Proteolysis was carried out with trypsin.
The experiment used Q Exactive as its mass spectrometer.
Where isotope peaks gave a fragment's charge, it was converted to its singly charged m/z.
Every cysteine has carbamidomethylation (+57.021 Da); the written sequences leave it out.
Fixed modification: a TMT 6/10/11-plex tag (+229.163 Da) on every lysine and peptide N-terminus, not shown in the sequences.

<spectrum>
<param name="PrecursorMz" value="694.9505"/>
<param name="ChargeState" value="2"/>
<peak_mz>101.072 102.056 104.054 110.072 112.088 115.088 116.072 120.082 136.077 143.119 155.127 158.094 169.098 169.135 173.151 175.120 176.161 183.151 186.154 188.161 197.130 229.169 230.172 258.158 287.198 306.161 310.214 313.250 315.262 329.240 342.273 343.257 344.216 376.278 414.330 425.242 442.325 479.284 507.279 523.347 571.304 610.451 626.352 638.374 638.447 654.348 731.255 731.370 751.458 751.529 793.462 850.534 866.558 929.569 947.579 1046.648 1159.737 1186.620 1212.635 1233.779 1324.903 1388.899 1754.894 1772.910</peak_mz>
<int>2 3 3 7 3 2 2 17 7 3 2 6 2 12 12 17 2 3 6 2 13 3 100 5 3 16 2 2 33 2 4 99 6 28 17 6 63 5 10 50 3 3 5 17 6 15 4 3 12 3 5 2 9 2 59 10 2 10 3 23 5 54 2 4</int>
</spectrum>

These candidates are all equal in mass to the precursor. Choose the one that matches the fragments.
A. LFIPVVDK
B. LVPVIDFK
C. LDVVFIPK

Candidate B, LVPVIDFK.

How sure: firm, 99%
Interpreted peaks: 120.082 = immonium F | 169.135 = int(VP-CO) | 197.130 = int(VP) | 230.172 = cleaved tag | 310.214 = int(PVI) | 315.262 = a1 | 343.257 = b1 | 376.278 = y1 | 414.330 = a2 | 425.242 = int(PVID) | 442.325 = b2 | 523.347 = y2 | 610.451 = a4 | 638.374 = y3 | 638.447 = b4 | 751.458 = y4 | 751.529 = b5 | 850.534 = y5 | 866.558 = b6 | 929.569 = y6-H2O | 947.579 = y6 | 1046.648 = y7 | 1388.899 = prec